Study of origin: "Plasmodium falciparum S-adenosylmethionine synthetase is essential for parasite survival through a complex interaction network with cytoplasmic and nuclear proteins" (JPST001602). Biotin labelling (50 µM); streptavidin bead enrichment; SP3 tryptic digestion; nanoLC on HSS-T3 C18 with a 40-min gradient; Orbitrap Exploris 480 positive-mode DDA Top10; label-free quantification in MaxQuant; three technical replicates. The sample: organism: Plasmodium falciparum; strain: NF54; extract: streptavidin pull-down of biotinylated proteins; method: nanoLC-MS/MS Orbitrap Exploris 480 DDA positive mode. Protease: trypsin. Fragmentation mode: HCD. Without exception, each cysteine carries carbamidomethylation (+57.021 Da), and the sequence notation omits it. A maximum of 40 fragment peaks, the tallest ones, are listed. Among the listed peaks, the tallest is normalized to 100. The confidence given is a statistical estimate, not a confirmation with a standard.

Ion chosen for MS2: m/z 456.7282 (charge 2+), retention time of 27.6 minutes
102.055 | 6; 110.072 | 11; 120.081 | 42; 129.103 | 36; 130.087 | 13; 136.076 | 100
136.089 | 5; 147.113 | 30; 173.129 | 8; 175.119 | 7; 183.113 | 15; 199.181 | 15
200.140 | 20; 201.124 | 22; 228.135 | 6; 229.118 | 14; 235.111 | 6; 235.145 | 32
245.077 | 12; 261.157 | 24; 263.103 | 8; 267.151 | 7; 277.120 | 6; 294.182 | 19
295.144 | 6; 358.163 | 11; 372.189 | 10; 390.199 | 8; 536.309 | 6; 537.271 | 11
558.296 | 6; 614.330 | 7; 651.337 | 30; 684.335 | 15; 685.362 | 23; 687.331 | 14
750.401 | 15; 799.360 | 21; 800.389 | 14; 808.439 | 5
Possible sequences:
* IDFFENK	99%
Elemental formula: C43H61N9O13 | Bond coverage: 6 of 6 | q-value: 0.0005
Peak assignments:
y1: 147.113
y2: 261.157
y3: 390.199
y4: 537.271
y5: 684.335
y6: 799.360
b2: 229.118
y1-H2O: 129.103
y1-NH3: 130.087
y3-H2O: 372.189
a2: 201.124
E immonium: 102.055
F immonium: 120.081